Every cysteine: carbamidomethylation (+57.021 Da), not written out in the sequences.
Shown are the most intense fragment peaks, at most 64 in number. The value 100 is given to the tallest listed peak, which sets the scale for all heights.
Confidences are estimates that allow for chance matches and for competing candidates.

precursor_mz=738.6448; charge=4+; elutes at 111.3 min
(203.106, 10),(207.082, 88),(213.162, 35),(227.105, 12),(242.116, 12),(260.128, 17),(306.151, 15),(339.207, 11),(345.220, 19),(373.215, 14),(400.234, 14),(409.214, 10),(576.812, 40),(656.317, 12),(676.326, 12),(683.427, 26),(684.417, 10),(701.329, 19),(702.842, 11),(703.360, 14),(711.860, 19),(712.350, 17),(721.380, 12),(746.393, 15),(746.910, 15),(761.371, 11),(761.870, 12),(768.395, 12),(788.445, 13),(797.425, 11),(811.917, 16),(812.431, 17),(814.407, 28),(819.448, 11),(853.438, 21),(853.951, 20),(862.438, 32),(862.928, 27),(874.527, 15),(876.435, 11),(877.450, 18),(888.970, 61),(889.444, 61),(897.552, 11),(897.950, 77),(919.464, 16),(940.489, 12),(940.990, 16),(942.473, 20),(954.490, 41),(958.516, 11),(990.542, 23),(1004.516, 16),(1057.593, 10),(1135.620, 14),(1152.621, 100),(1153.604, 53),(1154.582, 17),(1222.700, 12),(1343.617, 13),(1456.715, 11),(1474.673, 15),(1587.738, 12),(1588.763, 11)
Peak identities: 701.329 (y6+) | 814.407 (y7+) | 942.473 (y8+) | 1152.621 (y10+) | 576.812 (y10++) | 213.162 (b2+) | 242.116 (y4-NH3++) | 940.489 (b17-NH3++) | 940.990 (b17-NH3++ 13C)
Top hit: LVMGGPQQLYHLDAYIPLQINSHESK
Confidence: toss-up
Observed mass: 2950.550 Da

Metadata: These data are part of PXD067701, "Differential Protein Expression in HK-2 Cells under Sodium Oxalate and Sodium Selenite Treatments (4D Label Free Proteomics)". The sample originates from Homo sapiens. Sample details: strain: HK-2; material: cells; treatment: sodium oxalate. The peptides result from digestion with trypsin. Acquisition details: instrument Q Exactive, fragmentation HCD.